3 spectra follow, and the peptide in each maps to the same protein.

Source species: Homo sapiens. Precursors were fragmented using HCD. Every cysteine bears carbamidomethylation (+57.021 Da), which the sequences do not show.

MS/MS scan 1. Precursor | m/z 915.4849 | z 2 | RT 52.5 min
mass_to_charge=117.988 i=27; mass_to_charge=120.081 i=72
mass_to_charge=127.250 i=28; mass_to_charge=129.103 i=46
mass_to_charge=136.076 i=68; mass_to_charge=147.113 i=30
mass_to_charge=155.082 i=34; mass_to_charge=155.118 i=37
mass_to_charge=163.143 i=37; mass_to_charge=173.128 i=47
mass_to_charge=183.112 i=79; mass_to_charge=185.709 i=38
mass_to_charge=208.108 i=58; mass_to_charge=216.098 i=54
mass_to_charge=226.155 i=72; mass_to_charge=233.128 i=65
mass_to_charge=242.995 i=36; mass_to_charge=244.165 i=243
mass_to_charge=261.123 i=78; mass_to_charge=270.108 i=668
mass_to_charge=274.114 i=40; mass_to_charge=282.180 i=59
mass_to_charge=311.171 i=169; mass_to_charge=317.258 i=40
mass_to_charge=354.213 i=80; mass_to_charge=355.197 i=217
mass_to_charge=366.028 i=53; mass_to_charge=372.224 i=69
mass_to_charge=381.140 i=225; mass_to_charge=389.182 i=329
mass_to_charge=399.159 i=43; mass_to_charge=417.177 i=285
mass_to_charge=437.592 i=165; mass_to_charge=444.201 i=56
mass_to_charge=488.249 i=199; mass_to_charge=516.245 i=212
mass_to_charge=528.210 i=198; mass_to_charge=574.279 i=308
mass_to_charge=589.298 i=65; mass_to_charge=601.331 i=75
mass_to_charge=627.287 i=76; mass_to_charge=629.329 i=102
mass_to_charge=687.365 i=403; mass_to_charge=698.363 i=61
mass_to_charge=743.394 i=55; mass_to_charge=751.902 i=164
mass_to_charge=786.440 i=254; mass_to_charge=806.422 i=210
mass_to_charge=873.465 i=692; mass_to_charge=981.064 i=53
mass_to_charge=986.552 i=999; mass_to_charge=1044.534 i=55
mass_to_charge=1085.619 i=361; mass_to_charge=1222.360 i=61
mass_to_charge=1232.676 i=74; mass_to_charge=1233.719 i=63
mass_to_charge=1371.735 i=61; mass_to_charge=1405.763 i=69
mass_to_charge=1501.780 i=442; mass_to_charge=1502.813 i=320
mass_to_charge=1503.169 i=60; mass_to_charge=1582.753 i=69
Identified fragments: {"y9": 986.552, "y8": 873.465, "int. PGD": 270.108, "y14": 1501.780, "y6": 687.365, "y10": 1085.619, "y5": 574.279, "int. PGDF": 417.177, "y7": 786.440, "y2": 244.165, "y3-NH3": 355.197, "int. PGDFV": 516.245, "y15-H2O^2": 806.422, "b3-H2O": 311.171, "int. PGDFVL": 629.329, "y3-H2O": 354.213, "b2-H2O": 183.112, "y11": 1232.676, "y2-H2O": 226.155, "imm F": 120.081, "y3": 372.224, "b10": 1044.534, "int. SQ": 216.098, "a2": 173.128, "y1-H2O": 129.103, "int. PG": 155.082, "y1": 147.113}
Best hit: LSQPGDFVLSVLSDQPK, 0.99

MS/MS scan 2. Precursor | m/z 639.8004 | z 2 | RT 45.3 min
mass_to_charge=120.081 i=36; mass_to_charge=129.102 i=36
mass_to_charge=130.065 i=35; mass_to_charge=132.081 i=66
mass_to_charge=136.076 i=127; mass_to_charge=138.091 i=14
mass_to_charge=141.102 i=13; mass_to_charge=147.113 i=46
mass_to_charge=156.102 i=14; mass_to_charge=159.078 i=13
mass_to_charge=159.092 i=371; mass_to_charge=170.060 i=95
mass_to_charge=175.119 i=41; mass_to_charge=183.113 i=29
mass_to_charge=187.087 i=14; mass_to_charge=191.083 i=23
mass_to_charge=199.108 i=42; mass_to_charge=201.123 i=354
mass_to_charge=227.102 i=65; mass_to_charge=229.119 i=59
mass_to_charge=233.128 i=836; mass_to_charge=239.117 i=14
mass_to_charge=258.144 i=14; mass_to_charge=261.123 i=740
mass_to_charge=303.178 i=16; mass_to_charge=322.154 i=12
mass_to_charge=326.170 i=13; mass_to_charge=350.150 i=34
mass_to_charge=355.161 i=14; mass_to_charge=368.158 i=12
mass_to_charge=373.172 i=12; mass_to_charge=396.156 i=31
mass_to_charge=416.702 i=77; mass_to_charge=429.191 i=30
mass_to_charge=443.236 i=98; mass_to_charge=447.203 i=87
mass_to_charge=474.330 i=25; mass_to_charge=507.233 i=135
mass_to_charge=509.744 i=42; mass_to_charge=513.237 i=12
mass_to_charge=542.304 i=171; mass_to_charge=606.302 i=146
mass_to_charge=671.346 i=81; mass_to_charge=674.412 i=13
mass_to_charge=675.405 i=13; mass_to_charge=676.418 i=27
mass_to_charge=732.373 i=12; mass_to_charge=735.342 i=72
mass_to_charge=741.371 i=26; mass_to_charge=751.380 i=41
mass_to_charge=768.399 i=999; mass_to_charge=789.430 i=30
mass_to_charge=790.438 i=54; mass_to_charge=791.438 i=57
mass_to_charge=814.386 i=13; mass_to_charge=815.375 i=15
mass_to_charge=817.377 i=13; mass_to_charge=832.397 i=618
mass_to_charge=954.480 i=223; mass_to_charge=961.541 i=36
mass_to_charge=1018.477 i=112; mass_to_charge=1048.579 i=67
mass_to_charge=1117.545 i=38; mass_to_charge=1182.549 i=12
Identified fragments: {"y7-CH4SO": 768.399, "a2": 233.128, "b2": 261.123, "y7": 832.397, "imm W": 159.092, "int. EV-CO": 201.123, "y8-CH4SO": 954.480, "y5-CH4SO": 542.304, "y5": 606.302, "y4": 507.233, "imm Y": 136.076, "y8": 1018.477, "y4-CH4SO": 443.236, "b3": 447.203, "y6-CH4SO": 671.346, "y7^2": 416.702, "y6": 735.342, "int. PE": 227.102, "int. EV": 229.119, "int. PE-CO": 199.108, "y8^2": 509.744, "y1": 175.119, "y9-CH4SO": 1117.545, "int. YW": 350.150, "b3-H2O": 429.191, "y2": 303.178, "y7-NH3": 815.375, "int. PEV": 326.170, "y7-H2O": 814.386, "int. YW-CO": 322.154}
Best hit: PYWPEVGM[Oxidation]QR, 0.99

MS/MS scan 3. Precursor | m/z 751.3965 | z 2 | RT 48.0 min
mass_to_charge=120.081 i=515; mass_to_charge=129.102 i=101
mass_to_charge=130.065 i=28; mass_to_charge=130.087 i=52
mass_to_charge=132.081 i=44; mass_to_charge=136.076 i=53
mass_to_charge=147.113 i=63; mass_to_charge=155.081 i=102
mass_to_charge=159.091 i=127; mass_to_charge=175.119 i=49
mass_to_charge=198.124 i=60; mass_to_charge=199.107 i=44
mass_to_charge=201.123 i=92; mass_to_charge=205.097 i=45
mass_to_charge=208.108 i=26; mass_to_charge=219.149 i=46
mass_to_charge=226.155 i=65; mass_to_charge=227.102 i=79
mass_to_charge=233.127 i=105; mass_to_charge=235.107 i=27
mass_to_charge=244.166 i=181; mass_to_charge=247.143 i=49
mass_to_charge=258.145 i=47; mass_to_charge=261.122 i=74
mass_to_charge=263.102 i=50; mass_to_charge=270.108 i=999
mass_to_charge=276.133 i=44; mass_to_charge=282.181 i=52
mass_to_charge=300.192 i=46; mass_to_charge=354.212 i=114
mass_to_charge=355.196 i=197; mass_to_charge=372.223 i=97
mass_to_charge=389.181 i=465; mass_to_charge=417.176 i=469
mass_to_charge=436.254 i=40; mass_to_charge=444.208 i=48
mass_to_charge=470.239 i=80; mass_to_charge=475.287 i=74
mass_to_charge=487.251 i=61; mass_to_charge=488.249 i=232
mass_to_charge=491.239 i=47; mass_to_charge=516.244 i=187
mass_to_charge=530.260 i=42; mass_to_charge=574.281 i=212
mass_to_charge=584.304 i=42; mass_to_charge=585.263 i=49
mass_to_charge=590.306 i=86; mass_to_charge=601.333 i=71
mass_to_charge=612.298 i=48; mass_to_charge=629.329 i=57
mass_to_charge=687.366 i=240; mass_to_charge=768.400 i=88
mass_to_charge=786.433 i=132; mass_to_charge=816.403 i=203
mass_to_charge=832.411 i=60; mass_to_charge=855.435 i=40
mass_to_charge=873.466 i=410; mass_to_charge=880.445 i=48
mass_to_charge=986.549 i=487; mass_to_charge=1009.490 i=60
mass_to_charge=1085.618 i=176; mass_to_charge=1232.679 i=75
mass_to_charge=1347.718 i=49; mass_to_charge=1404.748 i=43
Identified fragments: {"b3": 270.108, "imm F": 120.081, "y9": 986.549, "b4": 417.176, "a4": 389.181, "y8": 873.466, "y6": 687.366, "a5": 488.249, "y5": 574.281, "y3-NH3": 355.196, "b5": 516.244, "y2": 244.166, "y10": 1085.618, "y7": 786.433, "y3-H2O": 354.212, "b2": 155.081, "y1-H2O": 129.102, "y3": 372.223, "int. LS": 201.123, "y11": 1232.679, "a6": 601.333, "y2-H2O": 226.155, "y1": 147.113, "y4": 487.251, "b6": 629.329, "int. VLS-H2O": 282.181, "y1-NH3": 130.087, "int. DF": 263.102, "int. FV": 247.143, "y12": 1347.718, "int. LSDQ": 444.208, "int. FV-CO": 219.149, "int. VLS": 300.192, "int. DF-CO": 235.107}
Best hit: PGDFVLSVLSDQPK, 0.99

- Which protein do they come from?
  Tyrosine-protein phosphatase non-receptor type 6 (PTPN6, P29350).

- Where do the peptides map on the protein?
  LSQPGDFVLSVLSDQPK (139-155), PGDFVLSVLSDQPK (142-155), PYWPEVGMQR (363-372).

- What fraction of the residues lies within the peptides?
  The sequence coverage is 27 of 595 residues, equal to 5%.